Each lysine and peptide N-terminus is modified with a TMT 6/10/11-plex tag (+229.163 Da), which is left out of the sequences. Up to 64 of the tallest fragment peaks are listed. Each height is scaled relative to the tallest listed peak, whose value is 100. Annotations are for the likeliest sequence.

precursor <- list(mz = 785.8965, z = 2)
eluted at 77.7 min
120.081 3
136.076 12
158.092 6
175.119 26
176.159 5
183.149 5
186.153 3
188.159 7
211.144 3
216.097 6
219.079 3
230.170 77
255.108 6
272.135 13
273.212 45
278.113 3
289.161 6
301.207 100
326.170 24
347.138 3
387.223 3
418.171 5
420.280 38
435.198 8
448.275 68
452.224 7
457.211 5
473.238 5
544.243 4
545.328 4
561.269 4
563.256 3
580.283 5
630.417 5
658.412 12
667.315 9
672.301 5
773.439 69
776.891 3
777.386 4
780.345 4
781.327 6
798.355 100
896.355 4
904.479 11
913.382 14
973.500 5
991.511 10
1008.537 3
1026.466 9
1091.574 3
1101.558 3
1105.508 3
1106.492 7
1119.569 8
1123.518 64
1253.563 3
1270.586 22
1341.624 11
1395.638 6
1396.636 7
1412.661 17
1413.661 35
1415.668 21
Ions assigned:
301.207 b1
798.355 y6
230.170 tag ion
773.439 b5
448.275 b2
1123.518 y9
273.212 a1
420.280 a2
175.119 y1
326.170 PLD internal
1270.586 y10
913.382 y7
272.135 y2-NH3
658.412 b4
136.076 immonium Y
904.479 b6
991.511 b7
1026.466 y8
667.315 y5
1119.569 b8
435.198 y3-NH3
452.224 y3
1106.492 y9-NH3
781.327 y6-NH3
216.097 SQ internal
158.092 y1-NH3
289.161 y2
457.211 PLDM internal
183.149 PL-CO internal
473.238 FPLD internal
973.500 b7-H2O
580.283 y4
630.417 a4
672.301 PLDMSQ internal
545.328 b3
780.345 y6-H2O
777.386 precursor-NH3^2
896.355 y7-NH3
544.243 PLDMS internal
120.081 immonium F
563.256 y4-NH3
776.891 precursor-H2O^2
278.113 YN internal
1091.574 a8
347.138 MSQ internal
1101.558 b8-H2O
211.144 PL internal
1253.563 y10-NH3
219.079 MS internal
1105.508 y9-H2O
Candidate: AFPLDMSQYNR - 99%
Modifications: only the fixed ones | Elemental formula: C67[13C]4H108N17[15N]O20S | Error: -1.8 ppm | Matched intensity: 87% | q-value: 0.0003 | From protein: SD01848p (CPT2, Q8MQY1) | Position in protein: 234-244 | Protein's organism: Drosophila melanogaster | Neutral mass: 1569.778 Da

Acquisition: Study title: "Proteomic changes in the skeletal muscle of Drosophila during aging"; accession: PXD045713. Taxonomy: Drosophila melanogaster. Recorded for this sample: run type: fraction series; strain: w1118; material: thorax (skeletal muscle), male; mixed conditions: age 1 week and 8 weeks; fraction: 3. The proteins underwent trypsin digestion. Acquisition: HCD on Orbitrap Fusion.